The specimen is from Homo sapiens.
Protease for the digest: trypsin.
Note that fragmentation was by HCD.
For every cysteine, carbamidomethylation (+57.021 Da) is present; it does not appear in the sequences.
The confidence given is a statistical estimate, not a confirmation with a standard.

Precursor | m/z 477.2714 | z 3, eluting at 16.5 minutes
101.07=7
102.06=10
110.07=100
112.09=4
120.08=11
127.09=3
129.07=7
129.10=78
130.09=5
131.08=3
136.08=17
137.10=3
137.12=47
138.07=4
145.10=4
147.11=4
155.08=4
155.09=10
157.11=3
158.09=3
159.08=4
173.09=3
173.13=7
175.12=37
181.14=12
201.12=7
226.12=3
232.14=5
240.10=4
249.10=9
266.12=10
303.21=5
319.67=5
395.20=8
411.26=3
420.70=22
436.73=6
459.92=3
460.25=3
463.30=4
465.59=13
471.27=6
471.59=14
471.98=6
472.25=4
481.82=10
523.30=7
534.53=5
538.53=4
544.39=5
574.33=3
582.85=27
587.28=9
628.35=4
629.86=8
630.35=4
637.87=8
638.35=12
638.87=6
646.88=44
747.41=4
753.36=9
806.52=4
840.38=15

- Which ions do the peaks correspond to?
  y1 +R 175.12; y2 +K 303.21; y4 +KI 544.39; y6 +YV 806.52; y7^2 +R 481.82; y9^2 +SD 582.85; y10^2 +Q 646.88; b2 +HQ 266.12; b10^2 628.35; y1-18 157.11; y1-17 158.09; y9-17^2 574.33; y10-18^2 637.87; y10-17^2 638.35; b2-17 249.10; prec-18^3 471.27; prec-17^3 471.59; immonium Q 101.07; immonium H 110.07; immonium R-17 112.09; immonium Y 136.08

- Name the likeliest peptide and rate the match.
  HQSDRYVKIKR - 99%

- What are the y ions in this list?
  y1, y2, y4, y6, y7, y9 and y10.

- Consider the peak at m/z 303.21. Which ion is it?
  The peak at m/z 303.21 belongs to y2, i.e. the last 2 residues (KR), charge 1+.

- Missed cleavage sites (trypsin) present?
  3 found, after R5, K8 and K10.

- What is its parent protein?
  Large ribosomal subunit protein eL32 (RPL32, P62910), residues 23 to 33.